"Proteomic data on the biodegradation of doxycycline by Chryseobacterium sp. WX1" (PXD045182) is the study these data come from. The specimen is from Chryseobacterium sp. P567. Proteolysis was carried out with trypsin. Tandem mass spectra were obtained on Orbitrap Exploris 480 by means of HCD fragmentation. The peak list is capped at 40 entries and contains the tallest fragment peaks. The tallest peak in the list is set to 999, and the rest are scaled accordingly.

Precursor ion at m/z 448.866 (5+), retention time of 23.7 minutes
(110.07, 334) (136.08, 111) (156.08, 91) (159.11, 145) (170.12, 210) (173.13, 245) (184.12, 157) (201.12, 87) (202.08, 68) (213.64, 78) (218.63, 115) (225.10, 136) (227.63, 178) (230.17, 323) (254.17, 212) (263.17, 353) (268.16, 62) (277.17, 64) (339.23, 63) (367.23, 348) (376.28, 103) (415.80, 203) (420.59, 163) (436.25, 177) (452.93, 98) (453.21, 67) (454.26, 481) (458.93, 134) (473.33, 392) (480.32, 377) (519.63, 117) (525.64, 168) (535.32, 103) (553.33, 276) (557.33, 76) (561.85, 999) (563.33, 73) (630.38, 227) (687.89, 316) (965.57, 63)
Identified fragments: 376.28 = y1, 473.33 = y2, 415.80 = y3^2+, 480.32 = y4^2+, 561.85 = y5^2+, 630.38 = y6^2+, 420.59 = y6^3+, 687.89 = y7^2+, 458.93 = y7^3+, 525.64 = y9^3+, 563.33 = y10^3+, 367.23 = b1, 184.12 = b1^2+, 454.26 = b2, 227.63 = b2^2+, 553.33 = b3, 277.17 = b3^2+, 436.25 = b2-H2O, 218.63 = b2-H2O^2+, 535.32 = b3-H2O, 268.16 = b3-H2O^2+, 339.23 = a1, 173.13 = internal IS-CO, 201.12 = internal IS, 453.21 = internal SLN(deam)H, 110.07 = imm. H, 136.08 = imm. Y, 230.17 = tag ion
Top candidate: (tmt)-HSVISLN(deam)HYEK(tmt)PK(tmt) (prob. 98%)
PTMs: a TMT 6/10/11-plex tag on the N-terminus, deamidation on N7, a TMT 6/10/11-plex tag on K11 and a TMT 6/10/11-plex tag on K13
Bonds covered: 11 of 12
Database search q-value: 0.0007
Order not fixed by the main ion series: S5-L6